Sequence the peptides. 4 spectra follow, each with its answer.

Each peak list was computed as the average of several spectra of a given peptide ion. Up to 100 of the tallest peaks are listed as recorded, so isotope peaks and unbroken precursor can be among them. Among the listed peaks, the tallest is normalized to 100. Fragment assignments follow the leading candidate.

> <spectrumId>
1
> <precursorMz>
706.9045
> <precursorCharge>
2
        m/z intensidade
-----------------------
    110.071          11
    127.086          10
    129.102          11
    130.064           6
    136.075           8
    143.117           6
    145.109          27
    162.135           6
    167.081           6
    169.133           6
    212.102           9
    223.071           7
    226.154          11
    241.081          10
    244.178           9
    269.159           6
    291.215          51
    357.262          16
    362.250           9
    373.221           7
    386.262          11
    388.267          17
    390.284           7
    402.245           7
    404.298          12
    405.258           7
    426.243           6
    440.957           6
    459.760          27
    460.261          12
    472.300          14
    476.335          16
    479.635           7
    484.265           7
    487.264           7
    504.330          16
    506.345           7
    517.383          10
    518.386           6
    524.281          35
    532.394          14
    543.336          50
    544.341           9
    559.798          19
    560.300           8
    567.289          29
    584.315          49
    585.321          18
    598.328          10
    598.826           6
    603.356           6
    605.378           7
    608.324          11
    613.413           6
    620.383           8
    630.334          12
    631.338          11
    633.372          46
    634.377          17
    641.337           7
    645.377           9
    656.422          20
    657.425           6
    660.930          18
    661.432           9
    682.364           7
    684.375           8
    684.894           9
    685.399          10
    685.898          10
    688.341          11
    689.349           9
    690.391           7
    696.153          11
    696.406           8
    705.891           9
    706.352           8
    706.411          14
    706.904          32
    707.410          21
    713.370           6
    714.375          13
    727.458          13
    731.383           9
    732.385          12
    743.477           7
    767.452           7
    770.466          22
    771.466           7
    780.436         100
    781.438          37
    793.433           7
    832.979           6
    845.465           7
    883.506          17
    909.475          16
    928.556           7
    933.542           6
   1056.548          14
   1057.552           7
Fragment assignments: cleaved tag at 145.109, b1 at 244.178, b2 at 357.262, a3 at 476.335, y4 at 487.264, b3 at 504.330, y5-17 at 567.289, y5 at 584.315, y5 isotope at 585.321, a4 at 605.378, b4 at 633.372, b4 isotope at 634.377, parent^2 at 706.904, parent^2 isotope at 707.410, y7 at 780.436, y7 isotope at 781.438, y8 at 909.475, y9 at 1056.548, y9 isotope at 1057.552
Candidate: [iTRAQ4plex]-VIFEPVPPNTR 0.99
Backbone bonds with an ion: 6 of 10

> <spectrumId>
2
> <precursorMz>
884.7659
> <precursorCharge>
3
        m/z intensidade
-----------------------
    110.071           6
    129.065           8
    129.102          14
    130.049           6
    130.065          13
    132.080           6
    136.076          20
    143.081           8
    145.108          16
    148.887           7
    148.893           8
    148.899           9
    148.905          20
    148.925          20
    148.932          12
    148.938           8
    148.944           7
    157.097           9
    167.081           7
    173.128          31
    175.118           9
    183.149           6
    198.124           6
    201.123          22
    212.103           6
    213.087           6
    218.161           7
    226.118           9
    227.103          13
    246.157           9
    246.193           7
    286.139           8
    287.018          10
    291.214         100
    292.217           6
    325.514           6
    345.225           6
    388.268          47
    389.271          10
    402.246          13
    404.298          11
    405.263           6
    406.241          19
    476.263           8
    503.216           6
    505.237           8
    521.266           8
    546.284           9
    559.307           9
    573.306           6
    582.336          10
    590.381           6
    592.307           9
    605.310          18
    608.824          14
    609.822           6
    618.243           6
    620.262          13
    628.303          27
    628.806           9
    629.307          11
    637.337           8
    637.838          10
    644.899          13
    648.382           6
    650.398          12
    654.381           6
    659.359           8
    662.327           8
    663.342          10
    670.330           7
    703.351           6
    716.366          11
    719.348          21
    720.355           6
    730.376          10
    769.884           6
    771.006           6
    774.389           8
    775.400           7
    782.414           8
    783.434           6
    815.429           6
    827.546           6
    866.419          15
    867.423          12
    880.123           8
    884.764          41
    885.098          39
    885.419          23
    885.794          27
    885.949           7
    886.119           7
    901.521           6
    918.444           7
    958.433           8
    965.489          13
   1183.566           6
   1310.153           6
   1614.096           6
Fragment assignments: cleaved tag at 145.108, a1 at 218.161, b1 at 246.157, y1 at 291.214, y1 isotope at 292.217, b2 at 345.225, y2 at 406.241, b3 at 476.263, y3 at 521.266, y4 at 592.307, b4 at 605.310, y8^2 at 628.303, y8^2 isotope at 628.806, y8^2 2nd isotope at 629.307, y5 at 663.342, b5 at 719.348, b5 isotope at 720.355, b6 at 866.419, b6 isotope at 867.423, parent^3 at 884.764, parent^3 isotope at 885.098, parent^3 2nd isotope at 885.419, b7 at 965.489
Candidate: [iTRAQ4plex]-TVMENFVAFVDK[iTRAQ4plex]C[Carbamidomethyl]C[Carbamidomethyl]AADDK[iTRAQ4plex] 0.99
Backbone bonds with an ion: 13 of 18

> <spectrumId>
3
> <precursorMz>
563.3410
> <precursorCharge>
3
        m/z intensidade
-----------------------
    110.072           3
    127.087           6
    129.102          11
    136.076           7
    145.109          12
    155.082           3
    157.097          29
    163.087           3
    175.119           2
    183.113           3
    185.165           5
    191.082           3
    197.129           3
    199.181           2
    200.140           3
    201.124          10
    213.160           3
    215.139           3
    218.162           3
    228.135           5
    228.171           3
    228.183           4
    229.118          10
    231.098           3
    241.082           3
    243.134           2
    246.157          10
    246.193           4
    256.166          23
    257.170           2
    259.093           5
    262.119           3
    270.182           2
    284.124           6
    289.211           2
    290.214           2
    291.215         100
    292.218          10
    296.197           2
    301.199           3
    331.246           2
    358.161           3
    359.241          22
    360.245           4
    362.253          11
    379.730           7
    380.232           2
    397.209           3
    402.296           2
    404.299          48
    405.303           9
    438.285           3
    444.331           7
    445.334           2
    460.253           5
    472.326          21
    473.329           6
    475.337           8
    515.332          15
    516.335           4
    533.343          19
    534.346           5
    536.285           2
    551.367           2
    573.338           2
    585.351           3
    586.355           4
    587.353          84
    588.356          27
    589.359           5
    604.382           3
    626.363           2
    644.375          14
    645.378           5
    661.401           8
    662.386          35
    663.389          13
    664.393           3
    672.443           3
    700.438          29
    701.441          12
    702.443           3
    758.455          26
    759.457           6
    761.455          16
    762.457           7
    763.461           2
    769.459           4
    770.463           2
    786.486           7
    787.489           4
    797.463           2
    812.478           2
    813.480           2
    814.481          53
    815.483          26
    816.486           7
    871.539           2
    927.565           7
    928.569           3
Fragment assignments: cleaved tag at 145.109, internal IV-28 at 185.165, internal LN-28 at 200.140, internal ID-28 at 201.124, internal IV at 213.160, internal EI-28 at 215.139, a1 at 218.162, internal LN at 228.135, internal ID at 229.118, internal EE-28 at 231.098, internal EE-18 at 241.082, internal EI at 243.134, b1 at 246.157, internal EE at 259.093, y1 at 291.215, y1 isotope at 292.218, a2 at 331.246, internal VEE at 358.161, b2 at 359.241, b2 isotope at 360.245, y2 at 404.299, y2 isotope at 405.303, a3 at 444.331, a3 isotope at 445.334, b3 at 472.326, b3 isotope at 473.329, y3-18 at 515.332, y3-18 isotope at 516.335, y3 at 533.343, y3 isotope at 534.346, b4 at 587.353, b4 isotope at 588.356, b4 2nd isotope at 589.359, y4-18 at 644.375, y4-18 isotope at 645.378, y4 at 662.386, y4 isotope at 663.389, y4 2nd isotope at 664.393, a5 at 672.443, b5 at 700.438, b5 isotope at 701.441, b5 2nd isotope at 702.443, y5 at 761.455, y5 isotope at 762.457, y5 2nd isotope at 763.461, a6 at 786.486, a6 isotope at 787.489, b6 at 814.481, b6 isotope at 815.483, b6 2nd isotope at 816.486, b7 at 927.565, b7 isotope at 928.569
Candidate: [iTRAQ4plex]-TLIDLNIVEEIK[iTRAQ4plex] 0.99
Backbone bonds with an ion: 11 of 11

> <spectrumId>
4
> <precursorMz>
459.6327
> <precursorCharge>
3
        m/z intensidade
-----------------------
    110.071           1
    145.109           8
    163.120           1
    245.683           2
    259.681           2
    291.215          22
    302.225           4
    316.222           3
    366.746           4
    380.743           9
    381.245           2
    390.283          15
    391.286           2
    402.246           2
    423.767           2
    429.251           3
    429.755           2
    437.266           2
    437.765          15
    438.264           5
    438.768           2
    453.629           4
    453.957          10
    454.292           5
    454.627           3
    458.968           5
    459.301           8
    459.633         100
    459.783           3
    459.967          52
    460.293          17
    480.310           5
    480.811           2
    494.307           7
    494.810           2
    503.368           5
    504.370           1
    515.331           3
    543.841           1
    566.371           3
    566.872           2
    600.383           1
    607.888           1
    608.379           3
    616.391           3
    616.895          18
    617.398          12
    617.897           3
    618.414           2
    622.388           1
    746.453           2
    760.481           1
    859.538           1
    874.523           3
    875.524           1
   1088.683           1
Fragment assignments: cleaved tag at 145.109, b2^2 at 259.681, y1 at 291.215, b3^2 at 316.222, b4^2 at 380.743, b4^2 isotope at 381.245, y2 at 390.283, y2 isotope at 391.286, b5-17^2 at 429.251, b5-17^2 isotope at 429.755, b5^2 at 437.765, b5^2 isotope at 438.264, b5^2 2nd isotope at 438.768, parent-18^3 at 453.629, parent-17^3 at 453.957, parent-17^3 isotope at 454.292, parent-17^3 2nd isotope at 454.627, parent^3 at 459.633, parent^3 isotope at 459.967, b6^2 at 494.307, b6^2 isotope at 494.810, y3 at 503.368, y3 isotope at 504.370, internal K[iTRAQ4plex]LE at 515.331, b7^2 at 543.841, y7^2 at 566.371, y7^2 isotope at 566.872, y4-17 at 600.383, y5 at 746.453, b4 at 760.481, y6 at 859.538, b5 at 874.523, b5 isotope at 875.524
Candidate: [iTRAQ4plex]-TK[iTRAQ4plex]LENLVK[iTRAQ4plex] 0.99
Backbone bonds with an ion: 7 of 7

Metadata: The biological source of the sample is Plasmodium falciparum. Fragmented using HCD.